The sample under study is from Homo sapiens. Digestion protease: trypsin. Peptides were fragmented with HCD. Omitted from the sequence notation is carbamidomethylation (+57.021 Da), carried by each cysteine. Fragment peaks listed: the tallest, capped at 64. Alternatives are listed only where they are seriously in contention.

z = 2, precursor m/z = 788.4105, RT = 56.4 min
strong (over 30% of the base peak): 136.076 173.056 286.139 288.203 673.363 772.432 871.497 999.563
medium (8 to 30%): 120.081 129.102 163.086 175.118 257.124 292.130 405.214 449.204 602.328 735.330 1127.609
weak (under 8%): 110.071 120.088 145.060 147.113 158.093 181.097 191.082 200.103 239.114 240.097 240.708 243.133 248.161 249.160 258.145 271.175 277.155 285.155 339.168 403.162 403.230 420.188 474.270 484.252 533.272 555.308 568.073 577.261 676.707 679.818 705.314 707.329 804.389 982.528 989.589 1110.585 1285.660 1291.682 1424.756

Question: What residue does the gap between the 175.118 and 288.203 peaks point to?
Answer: The spacing of 113.085 matches leucine or isoleucine (L/I), whose residue mass is 113.084.

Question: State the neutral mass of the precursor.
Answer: Subtract 1.00728 from the m/z and multiply the result by 2: 1574.806 Da.

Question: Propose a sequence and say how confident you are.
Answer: [Carbamyl]-ELYQQVVAQADLR (prob. 99%)

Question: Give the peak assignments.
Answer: 136.076 (Imm-Y); 145.060 (a1); 158.093 (y1-NH3); 173.056 (b1); 175.118 (y1); 200.103 (internal AQ); 249.160 (internal LY-CO); 257.124 (internal QQ); 258.145 (a2); 271.175 (y2-NH3); 277.155 (internal LY); 286.139 (b2); 288.203 (y2); 292.130 (internal YQ); 403.230 (y3); 405.214 (internal LYQ); 420.188 (internal YQQ); 449.204 (b3); 474.270 (y4); 533.272 (internal LYQQ); 555.308 (y10-H2O^2+); 577.261 (b4); 602.328 (y5); 673.363 (y6); 705.314 (b5); 772.432 (y7); 804.389 (b6); 871.497 (y8); 982.528 (y9-NH3); 999.563 (y9); 1110.585 (y10-NH3); 1127.609 (y10)